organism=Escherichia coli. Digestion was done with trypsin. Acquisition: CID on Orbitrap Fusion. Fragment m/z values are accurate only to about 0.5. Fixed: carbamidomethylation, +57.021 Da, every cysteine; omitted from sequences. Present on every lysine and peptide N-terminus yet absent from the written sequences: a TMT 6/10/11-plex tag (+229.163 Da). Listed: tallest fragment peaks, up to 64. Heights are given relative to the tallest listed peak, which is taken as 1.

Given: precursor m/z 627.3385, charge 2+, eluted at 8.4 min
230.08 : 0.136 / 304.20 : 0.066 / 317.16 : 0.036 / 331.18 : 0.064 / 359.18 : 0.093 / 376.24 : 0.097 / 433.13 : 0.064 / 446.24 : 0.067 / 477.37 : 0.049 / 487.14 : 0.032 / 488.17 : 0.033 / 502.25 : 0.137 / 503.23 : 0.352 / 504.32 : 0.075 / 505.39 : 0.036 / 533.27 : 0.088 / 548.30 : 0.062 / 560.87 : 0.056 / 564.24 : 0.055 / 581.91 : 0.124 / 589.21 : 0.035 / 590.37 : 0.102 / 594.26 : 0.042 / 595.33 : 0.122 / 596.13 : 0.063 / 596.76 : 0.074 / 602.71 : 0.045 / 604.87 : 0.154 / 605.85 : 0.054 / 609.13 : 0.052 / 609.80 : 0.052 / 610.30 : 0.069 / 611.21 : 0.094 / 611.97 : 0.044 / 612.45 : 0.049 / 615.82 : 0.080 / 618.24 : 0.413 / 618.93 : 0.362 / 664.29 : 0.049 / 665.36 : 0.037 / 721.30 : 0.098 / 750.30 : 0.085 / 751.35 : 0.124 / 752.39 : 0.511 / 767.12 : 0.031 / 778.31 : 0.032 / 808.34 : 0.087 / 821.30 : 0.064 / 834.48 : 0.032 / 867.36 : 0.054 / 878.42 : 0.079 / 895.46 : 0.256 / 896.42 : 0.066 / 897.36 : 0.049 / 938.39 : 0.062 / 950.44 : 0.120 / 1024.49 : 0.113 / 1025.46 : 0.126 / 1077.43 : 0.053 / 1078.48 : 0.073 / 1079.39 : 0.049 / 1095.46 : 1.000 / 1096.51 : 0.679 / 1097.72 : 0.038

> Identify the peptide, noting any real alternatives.
ESSGCAGK (0.99)

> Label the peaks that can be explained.
mz,ion
331.18,a1
359.18,b1
376.24,y1
433.13,y2
446.24,b2
504.32,y3
533.27,b3
590.37,b4
618.24,precursor-H2O(2+)
664.29,y4
721.30,y5
750.30,b5
808.34,y6
821.30,b6
895.46,y7
896.42,y7 13C

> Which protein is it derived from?
Quinone-dependent D-lactate dehydrogenase (dld, P06149), residues 252 to 259.

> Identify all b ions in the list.
b1, b2, b3, b4, b5 and b6.